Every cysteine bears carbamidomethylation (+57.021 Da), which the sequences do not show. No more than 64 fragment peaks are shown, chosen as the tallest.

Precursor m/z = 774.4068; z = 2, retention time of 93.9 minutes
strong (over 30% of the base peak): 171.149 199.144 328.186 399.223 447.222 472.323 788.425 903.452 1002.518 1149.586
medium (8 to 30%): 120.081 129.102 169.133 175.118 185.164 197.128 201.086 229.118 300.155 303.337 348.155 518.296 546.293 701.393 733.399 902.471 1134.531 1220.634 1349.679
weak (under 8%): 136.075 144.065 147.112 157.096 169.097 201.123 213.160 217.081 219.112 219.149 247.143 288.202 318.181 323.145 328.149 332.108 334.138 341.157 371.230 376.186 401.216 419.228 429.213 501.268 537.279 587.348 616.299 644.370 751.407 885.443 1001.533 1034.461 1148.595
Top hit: VVEAFVN(+0.98)SGGN(+0.98)AILR [secure]
Chemical formula: C68H110N18O23; Error: -0.0 ppm; Organism: Stylophora pistillata; Observed mass: 1546.799 Da; Stretches of unproven order: A12-I13
Peak assignments: y9+ 903.452, y4+ 472.323, b2+ 199.144, y10+ 1002.518, y8+ 788.425, a2+ 171.149, b3+ 328.186, y11+ 1149.586, b4+ 399.223, int(VEAF) 447.222, y7+ 701.393, b5+ 546.293, int(EAF) 348.155, immonium F 120.081, int(VEA) 300.155, y12+ 1220.634, y13+ 1349.679, int(EA) 201.086, a5+ 518.296, y1+ 175.118, int(VE) 229.118, y6+ 644.370, int(VE-CO) 201.123, int(AFV) 318.181, y5+ 587.348, y2+ 288.202, int(FV) 247.143, int(AF) 219.112, int(FV-CO) 219.149, a4+ 371.230, y9-H2O+ 885.443

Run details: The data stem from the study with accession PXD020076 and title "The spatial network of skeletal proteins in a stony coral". Origin (species): Stylophora pistillata. Experimental condition: material: skeleton (cleaned skeletal powder); treatment: BS3 cross-linking; extract: EDTA-soluble skeletal organic matrix. Digest: trypsin. Measurements were performed with Q Exactive HF as the instrument.